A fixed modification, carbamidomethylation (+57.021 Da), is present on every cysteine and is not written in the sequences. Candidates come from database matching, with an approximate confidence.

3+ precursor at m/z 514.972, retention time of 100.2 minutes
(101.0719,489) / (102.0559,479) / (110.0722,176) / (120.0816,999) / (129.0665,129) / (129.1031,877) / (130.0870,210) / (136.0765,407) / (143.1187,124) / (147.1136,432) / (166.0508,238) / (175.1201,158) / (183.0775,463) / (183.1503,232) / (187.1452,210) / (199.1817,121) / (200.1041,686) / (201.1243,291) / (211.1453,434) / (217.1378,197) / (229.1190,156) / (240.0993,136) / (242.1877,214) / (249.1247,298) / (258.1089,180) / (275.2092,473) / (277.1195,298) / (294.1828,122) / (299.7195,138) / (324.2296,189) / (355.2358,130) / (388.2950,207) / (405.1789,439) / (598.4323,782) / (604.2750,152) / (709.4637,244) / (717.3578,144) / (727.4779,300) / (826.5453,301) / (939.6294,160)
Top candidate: AQFEQLVEPLIKK, 99%
Formula: C72H119N17O20
Bonds covered: 8 of 12
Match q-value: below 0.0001
Source protein: Heat shock protein SSC1, mitochondrial (SSC1, P83784)
Protein positions: 327-339
Organism: Candida albicans
Observed mass: 1541.894 Da
Residues whose order the peaks leave open: A1-Q2, F3-Q5, P9-L10
Explained peaks:
(101.0719,489) imm(Q) / (102.0559,479) imm(E) / (110.0722,176) ? / (120.0816,999) imm(F) / (129.0665,129) ? / (129.1031,877) y1-H2O / (130.0870,210) y1-NH3 / (136.0765,407) ? / (143.1187,124) ? / (147.1136,432) y1 / (166.0508,238) ? / (175.1201,158) ? / (183.0775,463) b2-NH3 / (183.1503,232) internal-PL-CO / (187.1452,210) ? / (199.1817,121) ? / (200.1041,686) b2 / (201.1243,291) internal-VE-CO / (211.1453,434) internal-PL / (217.1378,197) ? / (229.1190,156) internal-VE / (240.0993,136) internal-EQ-H2O / (242.1877,214) internal-IK / (249.1247,298) internal-FE-CO / (258.1089,180) internal-EQ / (275.2092,473) y2 / (277.1195,298) internal-FE / (294.1828,122) ? / (299.7195,138) y5 2+ / (324.2296,189) internal-PLI / (355.2358,130) y6-H2O 2+ / (388.2950,207) y3 / (405.1789,439) internal-QFE / (598.4323,782) y5 / (604.2750,152) b5 / (709.4637,244) y6-H2O / (717.3578,144) b6 / (727.4779,300) y6 / (826.5453,301) y7 / (939.6294,160) y8

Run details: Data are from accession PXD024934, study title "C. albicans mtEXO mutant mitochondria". The sample was sourced from Candida albicans. The sample: material: isolated mitochondria; extract: FASP trypsin digest. Digestion: trypsin. MS2 spectra: HCD, acquired on LTQ Orbitrap Elite.